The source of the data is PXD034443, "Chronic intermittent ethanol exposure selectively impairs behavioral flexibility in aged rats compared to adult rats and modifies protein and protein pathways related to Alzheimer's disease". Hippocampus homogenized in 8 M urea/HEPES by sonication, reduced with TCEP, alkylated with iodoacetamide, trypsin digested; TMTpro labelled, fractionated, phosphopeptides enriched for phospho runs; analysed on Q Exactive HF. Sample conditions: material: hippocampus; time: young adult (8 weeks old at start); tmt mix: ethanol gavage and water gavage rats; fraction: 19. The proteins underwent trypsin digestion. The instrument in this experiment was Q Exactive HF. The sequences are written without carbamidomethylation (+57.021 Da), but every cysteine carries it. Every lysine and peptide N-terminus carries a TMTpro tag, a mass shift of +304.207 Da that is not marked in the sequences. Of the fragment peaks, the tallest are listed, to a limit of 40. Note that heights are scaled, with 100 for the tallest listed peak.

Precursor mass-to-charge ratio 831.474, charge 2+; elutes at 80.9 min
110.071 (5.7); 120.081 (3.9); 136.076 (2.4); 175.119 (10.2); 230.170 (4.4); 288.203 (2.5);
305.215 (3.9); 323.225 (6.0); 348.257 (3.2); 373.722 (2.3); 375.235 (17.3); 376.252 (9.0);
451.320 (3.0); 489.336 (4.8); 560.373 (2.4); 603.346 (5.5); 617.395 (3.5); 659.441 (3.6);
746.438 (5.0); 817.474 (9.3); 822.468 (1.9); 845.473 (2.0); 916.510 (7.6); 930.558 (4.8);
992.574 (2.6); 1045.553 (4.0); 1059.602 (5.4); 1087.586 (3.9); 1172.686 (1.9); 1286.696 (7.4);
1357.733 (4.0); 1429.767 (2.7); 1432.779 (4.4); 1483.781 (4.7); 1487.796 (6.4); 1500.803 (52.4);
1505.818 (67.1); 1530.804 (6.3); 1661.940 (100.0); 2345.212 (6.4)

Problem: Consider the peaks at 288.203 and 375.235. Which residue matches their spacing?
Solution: Spacing 87.032 -> serine (S), residue mass 87.032.

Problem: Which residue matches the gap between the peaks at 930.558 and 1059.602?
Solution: The gap comes to 129.044. The residue that fits is glutamate (E), residue mass 129.043.

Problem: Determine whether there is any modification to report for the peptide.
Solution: No modifications to list.

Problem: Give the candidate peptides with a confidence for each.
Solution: AIQEALELDSIR (very strong)

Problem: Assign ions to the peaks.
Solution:
| m/z | ion |
|---|---|
| 175.119 | y1 |
| 288.203 | y2 |
| 305.215 | intact tag |
| 348.257 | a1 |
| 375.235 | y3 |
| 376.252 | b1 |
| 489.336 | b2 |
| 603.346 | y5 |
| 617.395 | b3 |
| 746.438 | b4 |
| 817.474 | b5 |
| 822.468 | parent-H2O++ |
| 845.473 | y7 |
| 916.510 | y8 |
| 930.558 | b6 |
| 1045.553 | y9 |
| 1059.602 | b7 |
| 1172.686 | b8 |
| 1286.696 | y11 |
| 1661.940 | parent |

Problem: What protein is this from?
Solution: ADP-ribosylation factor-like protein 2 (Arl2, O08697), residues 137 to 148.